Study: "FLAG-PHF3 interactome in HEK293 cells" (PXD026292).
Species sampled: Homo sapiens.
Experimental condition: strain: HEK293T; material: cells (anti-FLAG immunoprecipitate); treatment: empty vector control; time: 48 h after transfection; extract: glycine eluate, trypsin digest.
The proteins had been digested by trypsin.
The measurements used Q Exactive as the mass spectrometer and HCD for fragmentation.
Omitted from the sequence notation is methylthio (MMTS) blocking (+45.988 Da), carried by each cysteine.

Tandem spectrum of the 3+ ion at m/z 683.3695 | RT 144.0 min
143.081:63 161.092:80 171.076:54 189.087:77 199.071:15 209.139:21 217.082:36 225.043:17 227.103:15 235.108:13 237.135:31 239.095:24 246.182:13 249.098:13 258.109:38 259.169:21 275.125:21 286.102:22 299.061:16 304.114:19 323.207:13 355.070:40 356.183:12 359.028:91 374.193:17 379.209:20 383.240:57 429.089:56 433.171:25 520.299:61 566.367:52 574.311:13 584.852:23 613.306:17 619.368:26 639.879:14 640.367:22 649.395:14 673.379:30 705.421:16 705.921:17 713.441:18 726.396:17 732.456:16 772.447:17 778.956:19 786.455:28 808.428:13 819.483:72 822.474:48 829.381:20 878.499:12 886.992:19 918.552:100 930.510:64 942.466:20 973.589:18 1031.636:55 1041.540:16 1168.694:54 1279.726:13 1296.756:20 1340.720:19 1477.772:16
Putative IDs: {"STSESFIQHIVSLVHHVK": 0.99}
Modifications: none | Elemental formula: C92H146N26O27 | Share of listed intensity explained: 62% | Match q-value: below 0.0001 | From protein: Bcl-2-associated transcription factor 1 (BCLAF1, Q9NYF8) | Protein positions: 600-617 | Stretches of unproven order: S1-T2, V17-K18
Peak labels:
918.55 y(8)
161.09 a(2)
189.09 b(2)
819.48 y(7)
930.51 y(16)++
520.30 y(4)
383.24 y(3)
1031.64 y(9)
171.08 b(2)-H2O
1168.69 y(10)
822.47 y(14)++
258.11 b(3)-H2O
217.08 int SE
237.14 int VH
619.37 y(5)
584.85 y(10)++
286.10 int SES-H2O
640.37 y(11)-NH3++
209.14 int VH-CO
275.13 int HH
379.21 int IQH
1296.76 y(11)
778.96 y(13)++
886.99 y(15)++
304.11 int SES
374.19 int VHH
705.92 y(12)++ iso1
732.46 y(6)
705.42 y(12)++
199.07 int SE-H2O
639.88 y(11)-H2O++
1279.73 y(11)-NH3
246.18 y(2)
235.11 int SF